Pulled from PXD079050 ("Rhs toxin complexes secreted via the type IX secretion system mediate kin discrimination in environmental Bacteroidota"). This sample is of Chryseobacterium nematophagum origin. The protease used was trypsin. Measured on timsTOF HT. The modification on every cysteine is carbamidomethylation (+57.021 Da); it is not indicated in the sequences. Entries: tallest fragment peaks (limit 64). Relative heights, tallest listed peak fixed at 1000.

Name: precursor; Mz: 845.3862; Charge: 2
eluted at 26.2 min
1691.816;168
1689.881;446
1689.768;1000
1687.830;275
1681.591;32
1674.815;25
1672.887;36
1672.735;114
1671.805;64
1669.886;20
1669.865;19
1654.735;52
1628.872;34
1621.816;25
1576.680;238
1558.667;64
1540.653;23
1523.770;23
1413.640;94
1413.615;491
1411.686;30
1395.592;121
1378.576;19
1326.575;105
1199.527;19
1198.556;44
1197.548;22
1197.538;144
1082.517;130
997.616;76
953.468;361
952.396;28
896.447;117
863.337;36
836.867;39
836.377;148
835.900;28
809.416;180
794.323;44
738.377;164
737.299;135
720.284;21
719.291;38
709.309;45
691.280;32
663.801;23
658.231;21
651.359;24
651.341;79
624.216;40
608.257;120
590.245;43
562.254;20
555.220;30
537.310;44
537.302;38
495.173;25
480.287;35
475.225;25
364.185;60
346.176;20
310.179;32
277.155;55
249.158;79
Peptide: IYSEDEGSASNGGLYK, probability 0.99
Molecular formula: C72H108N18O29; Mass error: +2.9 ppm; Share of listed intensity explained: 69%; Backbone bonds with an ion: 13 of 15; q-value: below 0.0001; Observed mass: 1688.758 Da
Labelled peaks: y2 = 310.179; y4 = 480.287; y5 = 537.302; y6 = 651.341; y7 = 738.377; y8 = 809.416; y9 = 896.447; y10 = 953.468; y11 = 1082.517; y12 = 1197.538; y13 = 1326.575; y13^2+ = 663.801; y14 = 1413.615; y15 = 1576.680; b2 = 277.155; b3 = 364.185; b5 = 608.257; b6 = 737.299; b7 = 794.323; b9 = 952.396; y14-H2O = 1395.592; y15-H2O = 1558.667; b3-H2O = 346.176; b4-H2O = 475.225; b5-H2O = 590.245; b6-H2O = 719.291; b8-H2O = 863.337; a2 = 249.158; a6 = 709.309; p-H2O^2+ = 836.377; p-NH3^2+ = 836.867; p = 1689.768; YSED internal = 495.173